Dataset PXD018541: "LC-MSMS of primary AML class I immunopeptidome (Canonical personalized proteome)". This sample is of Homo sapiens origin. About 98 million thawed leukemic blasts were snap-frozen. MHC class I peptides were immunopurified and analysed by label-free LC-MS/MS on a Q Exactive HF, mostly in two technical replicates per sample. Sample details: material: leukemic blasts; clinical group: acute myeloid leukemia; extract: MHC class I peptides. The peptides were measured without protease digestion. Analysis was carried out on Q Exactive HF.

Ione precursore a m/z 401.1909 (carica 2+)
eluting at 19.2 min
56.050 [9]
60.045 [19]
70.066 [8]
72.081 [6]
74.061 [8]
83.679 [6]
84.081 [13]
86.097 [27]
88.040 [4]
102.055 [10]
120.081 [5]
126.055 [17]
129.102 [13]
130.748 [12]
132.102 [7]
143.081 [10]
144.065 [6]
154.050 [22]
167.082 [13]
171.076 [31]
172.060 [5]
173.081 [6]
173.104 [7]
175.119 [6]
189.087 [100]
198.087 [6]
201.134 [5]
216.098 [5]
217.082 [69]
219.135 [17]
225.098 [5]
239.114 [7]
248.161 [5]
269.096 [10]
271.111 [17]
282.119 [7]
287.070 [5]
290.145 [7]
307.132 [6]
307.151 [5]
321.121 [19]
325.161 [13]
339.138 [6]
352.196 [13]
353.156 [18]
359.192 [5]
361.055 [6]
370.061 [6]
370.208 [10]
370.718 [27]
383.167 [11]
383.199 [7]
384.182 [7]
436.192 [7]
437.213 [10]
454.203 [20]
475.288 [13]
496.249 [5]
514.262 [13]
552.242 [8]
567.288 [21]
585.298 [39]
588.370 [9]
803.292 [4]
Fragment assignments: {"y1": 132.102, "y3": 370.208, "y5": 514.262, "y6": 585.298, "b2": 217.082, "y3-18": 352.196, "y5-18": 496.249, "y6-18": 567.288, "a1": 60.045, "a2": 189.087, "int(AGS-18)": 198.087, "int(AGS)": 216.098, "int(GSH)": 282.119, "int(AGSH)": 353.156, "int(GSHT)": 383.167, "imm T": 74.061, "imm L/I": 86.097, "imm E": 102.055}
Suggested sequence: SEAGSHTI, 0.65; or SEAGSHTL, 0.30
The I/L forms fit the peaks equally well.
Observed mass: 800.367 Da